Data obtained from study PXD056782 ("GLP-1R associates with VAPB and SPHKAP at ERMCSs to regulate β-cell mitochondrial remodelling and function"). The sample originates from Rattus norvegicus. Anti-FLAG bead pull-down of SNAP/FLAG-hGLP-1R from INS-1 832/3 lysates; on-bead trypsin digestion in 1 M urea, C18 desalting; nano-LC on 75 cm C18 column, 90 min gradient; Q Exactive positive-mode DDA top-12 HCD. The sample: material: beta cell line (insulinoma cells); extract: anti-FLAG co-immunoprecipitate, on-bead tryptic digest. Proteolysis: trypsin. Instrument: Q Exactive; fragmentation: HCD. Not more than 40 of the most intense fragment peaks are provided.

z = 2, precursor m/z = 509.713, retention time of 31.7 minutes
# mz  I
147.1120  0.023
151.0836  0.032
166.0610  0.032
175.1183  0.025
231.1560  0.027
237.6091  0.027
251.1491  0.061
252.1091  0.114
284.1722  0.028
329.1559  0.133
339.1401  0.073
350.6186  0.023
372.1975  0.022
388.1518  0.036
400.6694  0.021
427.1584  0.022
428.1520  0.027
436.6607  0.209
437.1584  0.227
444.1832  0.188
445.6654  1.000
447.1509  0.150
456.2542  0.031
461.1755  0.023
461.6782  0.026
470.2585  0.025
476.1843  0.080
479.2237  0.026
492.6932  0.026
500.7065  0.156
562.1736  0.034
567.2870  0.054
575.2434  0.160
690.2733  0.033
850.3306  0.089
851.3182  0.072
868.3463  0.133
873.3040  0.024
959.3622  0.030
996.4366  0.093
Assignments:
y1	147.1120
y5	575.2434
y6	690.2733
b3	329.1559
b4	444.1832
b8 2+	436.6607
b4-NH3	427.1584
b8-NH3 2+	428.1520
precursor-H2O 2+	500.7065
b8 2+ M+1	437.1584
Rank 1: RGDDSFGDK and a sodium ion in place of a proton (+21.982 Da), position not fixed by the fragments 30%; or something unlisted 70%